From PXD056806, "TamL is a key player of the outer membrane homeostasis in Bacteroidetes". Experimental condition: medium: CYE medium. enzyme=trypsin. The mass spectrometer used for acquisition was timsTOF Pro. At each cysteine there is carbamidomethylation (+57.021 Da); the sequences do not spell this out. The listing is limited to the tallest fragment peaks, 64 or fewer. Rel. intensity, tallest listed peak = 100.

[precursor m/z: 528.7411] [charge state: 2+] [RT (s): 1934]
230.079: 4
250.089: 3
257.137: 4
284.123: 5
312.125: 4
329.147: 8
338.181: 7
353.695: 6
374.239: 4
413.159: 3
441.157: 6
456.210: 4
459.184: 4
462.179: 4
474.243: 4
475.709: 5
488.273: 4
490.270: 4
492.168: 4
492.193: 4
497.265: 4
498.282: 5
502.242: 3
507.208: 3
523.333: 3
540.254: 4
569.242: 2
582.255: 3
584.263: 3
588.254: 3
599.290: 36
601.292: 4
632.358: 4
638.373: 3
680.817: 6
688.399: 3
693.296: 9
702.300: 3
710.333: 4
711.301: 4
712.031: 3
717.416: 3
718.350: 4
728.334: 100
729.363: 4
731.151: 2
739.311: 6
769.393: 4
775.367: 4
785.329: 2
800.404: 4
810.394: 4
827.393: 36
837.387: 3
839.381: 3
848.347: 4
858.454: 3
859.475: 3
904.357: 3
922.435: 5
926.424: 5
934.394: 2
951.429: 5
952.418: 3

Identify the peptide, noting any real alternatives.
DNVENFYR
Assignment confidence: 98%
Other possibilities: none

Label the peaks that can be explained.
338.181	y(2)
599.290	y(4)
728.334	y(5)
827.393	y(6)
230.079	b(2)
329.147	b(3)
710.333	y(5)-H2O
711.301	y(5)-NH3
810.394	y(6)-NH3
312.125	b(3)-NH3
441.157	b(4)-NH3

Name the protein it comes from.
SusC/RagA family TonB-linked outer membrane protein (BKM63_18920, A0A1J7BQE2), residues 329 to 336; the same sequence is also encoded elsewhere (other genes: 1).

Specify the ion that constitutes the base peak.
m/z 728.334 is identified as y(5), representing the last 5 residues (ENFYR), charge 1+.